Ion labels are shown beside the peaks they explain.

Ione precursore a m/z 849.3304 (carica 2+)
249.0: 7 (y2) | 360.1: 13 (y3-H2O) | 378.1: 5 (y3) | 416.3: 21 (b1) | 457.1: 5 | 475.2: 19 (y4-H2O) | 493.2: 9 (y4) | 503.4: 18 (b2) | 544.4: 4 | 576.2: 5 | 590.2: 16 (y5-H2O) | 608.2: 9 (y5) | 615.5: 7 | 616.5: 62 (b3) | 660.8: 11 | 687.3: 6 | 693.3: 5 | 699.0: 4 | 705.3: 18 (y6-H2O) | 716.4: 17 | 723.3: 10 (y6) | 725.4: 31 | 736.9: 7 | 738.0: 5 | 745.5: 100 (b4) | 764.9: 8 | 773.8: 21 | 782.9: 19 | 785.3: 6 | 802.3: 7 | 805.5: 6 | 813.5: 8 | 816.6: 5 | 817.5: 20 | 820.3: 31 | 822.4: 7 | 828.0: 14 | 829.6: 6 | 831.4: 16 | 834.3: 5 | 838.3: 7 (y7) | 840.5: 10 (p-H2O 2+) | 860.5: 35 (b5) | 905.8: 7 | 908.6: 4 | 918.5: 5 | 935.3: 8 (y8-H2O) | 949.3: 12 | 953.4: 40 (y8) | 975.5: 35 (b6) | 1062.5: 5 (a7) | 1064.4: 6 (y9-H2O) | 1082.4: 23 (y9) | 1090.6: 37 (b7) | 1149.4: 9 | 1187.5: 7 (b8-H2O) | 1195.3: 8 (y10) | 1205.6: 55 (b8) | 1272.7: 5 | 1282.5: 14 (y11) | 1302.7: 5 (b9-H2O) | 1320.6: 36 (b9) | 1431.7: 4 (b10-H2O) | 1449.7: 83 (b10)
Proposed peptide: (tmt)-WSLEDDDDDEDD [confident, 99%]
Precursor mass error: +2.1 ppm | Intensity explained: 69% | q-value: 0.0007 | Precursor neutral mass: 1696.646 Da

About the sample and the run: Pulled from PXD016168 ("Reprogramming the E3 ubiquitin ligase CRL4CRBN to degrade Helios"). Sample species: Homo sapiens. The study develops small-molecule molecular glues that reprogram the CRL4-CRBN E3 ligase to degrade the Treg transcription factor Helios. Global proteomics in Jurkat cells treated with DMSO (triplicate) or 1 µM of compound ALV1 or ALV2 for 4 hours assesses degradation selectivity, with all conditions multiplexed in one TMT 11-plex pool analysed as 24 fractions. Sample conditions: run type: fraction series; strain: Jurkat; material: cells; health: T-cell acute lymphoblastic leukemia cell line; time: 4 hours; tmt channels: vehicle (DMSO) x3, ALV1 1 µM, ALV2 1 µM; fraction: 13. The digesting enzyme was trypsin. Spectra were acquired by CID fragmentation; the instrument was Orbitrap Fusion Lumos. Fragments were measured at unit resolution, so match them within 0.5 m/z.